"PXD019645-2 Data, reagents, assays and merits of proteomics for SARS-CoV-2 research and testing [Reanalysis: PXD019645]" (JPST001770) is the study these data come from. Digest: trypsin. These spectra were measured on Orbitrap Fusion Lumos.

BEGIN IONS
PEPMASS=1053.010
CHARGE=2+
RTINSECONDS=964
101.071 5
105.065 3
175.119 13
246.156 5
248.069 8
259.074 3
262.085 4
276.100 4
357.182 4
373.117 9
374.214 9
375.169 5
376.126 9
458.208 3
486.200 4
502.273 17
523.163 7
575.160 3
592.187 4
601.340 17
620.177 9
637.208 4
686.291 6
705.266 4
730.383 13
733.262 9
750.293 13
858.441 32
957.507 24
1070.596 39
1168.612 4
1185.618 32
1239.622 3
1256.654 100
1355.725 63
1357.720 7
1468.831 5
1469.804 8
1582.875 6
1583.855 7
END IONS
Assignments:
1256.65 y11
1355.73 y12
1070.60 y9
1185.62 y10
858.44 y7
957.51 y8
601.34 y5
502.27 y4
750.29 b6
730.38 y6
175.12 y1
620.18 b5-17
733.26 b6-17
376.13 b3
374.21 y3
248.07 b2
523.16 b4
686.29 b6-64
101.07 imm Q
246.16 y2
375.17 internal-M[Oxidation]NL
637.21 b5
262.09 internal-M[Oxidation]N
276.10 internal-QM[Oxidation]
1239.62 y11-17
Sequence: SC[Carbamidomethyl]QM[Oxidation]NLVADLVQEVQQAR
Certainty: confident
Alternatives: none in contention
PTMs: carbamidomethylation on C2 and oxidation on M4 | Matched intensity: 85% | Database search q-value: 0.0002